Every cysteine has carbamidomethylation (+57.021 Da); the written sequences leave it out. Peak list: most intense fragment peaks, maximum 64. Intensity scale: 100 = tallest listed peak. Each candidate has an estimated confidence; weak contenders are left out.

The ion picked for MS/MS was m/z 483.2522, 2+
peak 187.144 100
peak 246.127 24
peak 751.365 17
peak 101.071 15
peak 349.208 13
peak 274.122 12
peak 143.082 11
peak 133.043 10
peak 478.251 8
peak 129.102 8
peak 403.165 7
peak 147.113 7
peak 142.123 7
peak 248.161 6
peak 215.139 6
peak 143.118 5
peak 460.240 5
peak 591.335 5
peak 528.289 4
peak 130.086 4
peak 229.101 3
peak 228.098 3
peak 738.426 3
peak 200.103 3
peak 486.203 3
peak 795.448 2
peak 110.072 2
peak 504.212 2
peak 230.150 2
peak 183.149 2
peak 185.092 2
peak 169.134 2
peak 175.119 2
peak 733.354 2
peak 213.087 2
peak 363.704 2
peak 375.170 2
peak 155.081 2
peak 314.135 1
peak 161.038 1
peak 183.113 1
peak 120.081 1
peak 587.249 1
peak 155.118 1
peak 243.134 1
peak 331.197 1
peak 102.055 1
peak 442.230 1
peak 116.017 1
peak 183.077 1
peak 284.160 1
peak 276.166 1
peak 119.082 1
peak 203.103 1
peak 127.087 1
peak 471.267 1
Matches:
1) TICIETTK: 99%
Modified residues: only the fixed ones
Molecular formula: C40H72N10O15S
Monoisotopic mass: 964.4899 Da
Error: -0.1 ppm
Explained intensity: 73%
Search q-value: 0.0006
Protein match: Fibrillin-1 (FBN1, F7CKI7)
Taxon: Equus caballus
Order not shown by the fragments: T1-I2
Fragment annotation: 187.14: a2 | 246.13: IC-CO internal | 751.37: y6 | 349.21: y3 | 274.12: IC internal | 133.04: imm(C(cam)) | 478.25: y4 | 129.10: y1-H2O | 403.17: CIE internal | 147.11: y1 | 248.16: y2 | 215.14: b2 | 460.24: y4-H2O | 591.34: y5 | 130.09: y1-NH3 | 504.21: CIET internal | 230.15: y2-H2O | 185.09: TT-H2O internal | 733.35: y6-H2O | 375.17: b3 | 243.13: IE internal | 331.20: y3-H2O | 102.06: imm(E) | 203.10: TT internal

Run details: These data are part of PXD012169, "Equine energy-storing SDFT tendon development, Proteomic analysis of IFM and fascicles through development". Species: Equus caballus. Sample conditions: material: superficial digital flexor tendon interfascicular matrix; time: 1-2 years. Digestion was done with trypsin. Recorded on Q Exactive.